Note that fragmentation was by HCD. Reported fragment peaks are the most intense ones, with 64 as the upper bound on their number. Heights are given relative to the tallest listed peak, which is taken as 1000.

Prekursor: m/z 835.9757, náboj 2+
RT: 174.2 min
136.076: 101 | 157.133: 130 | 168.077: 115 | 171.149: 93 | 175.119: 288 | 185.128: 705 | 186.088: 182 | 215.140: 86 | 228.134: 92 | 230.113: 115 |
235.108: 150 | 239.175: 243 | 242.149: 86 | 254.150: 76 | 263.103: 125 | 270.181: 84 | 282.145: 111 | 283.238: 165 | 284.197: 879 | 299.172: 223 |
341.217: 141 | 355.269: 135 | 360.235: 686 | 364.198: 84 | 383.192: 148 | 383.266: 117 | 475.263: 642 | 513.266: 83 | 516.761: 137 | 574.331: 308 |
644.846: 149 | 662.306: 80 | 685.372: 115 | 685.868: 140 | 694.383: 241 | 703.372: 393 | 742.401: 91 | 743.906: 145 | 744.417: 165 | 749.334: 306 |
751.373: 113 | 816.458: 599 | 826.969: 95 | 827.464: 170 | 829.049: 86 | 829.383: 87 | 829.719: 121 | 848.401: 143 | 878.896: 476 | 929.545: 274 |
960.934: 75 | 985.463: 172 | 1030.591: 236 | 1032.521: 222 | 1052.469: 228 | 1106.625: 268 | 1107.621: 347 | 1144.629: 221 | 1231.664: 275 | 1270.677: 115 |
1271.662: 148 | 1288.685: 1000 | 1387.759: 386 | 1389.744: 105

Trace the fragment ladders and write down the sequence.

Precursor m/z 835.9757, charge 2+, neutral mass 1669.937 Da.

y series from the C-terminal end, starting value H2O + H+ (19.018):
y1 175.119: +156.101 = R
y3 360.235: +185.116 = a gap that may be G + K (this step gives no order)
y4 475.263: +115.028 = possibly D
y5 574.331: +99.068 = V
y6 703.372: +129.041 = E
y7 816.458: +113.086 = L/I
y8 929.545: +113.087 = L/I
y9 1030.591: +101.046 = T
y10 1144.629: +114.038 = N
y11 1231.664: +87.035 = S
y12 1288.685: +57.021 = G
y13 1387.759: +99.074 = V
Spacing between the final y ion and MH+: 283.19 = a gap, not read here

b series, N-terminal residue first, counted from a proton (1.007):
b2 185.128: +184.121 = a gap that may be A + L/I (this step gives no order)
b3 284.197: +99.069 = V
b4 383.266: +99.069 = V

So far the sequence reads [184.121 Da]VVGSNTLLEV[115.028 Da][185.116 Da]R, with masses in place of the unread parts. Read L as L or I.

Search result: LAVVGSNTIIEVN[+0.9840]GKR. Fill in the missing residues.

184.121 Da is LA, whose residues add up to 184.121.
115.028 Da is N[+0.9840], whose residues add up to 115.027.
185.116 Da is GK, whose residues add up to 185.116.
Total: 1669.936 Da calculated, 1669.937 Da from the precursor.

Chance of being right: 99%
Annotated peaks:
ion	m/z
a_2	157.133
y_1	175.119
b_2	185.128
int TI	215.140
int AVV	270.181
b_3	284.197
a_4	355.269
y_3	360.235
b_4	383.266
y_4	475.263
y_5	574.331
y_12++	644.846
y_13-NH3++	685.868
y_13++	694.383
y_6	703.372
y_7	816.458
precursor-H2O++	826.969
precursor-NH3++	827.464
y_8	929.545
y_9	1030.591
y_10	1144.629
y_11	1231.664
y_12-H2O	1270.677
y_12-NH3	1271.662
y_12	1288.685
y_13	1387.759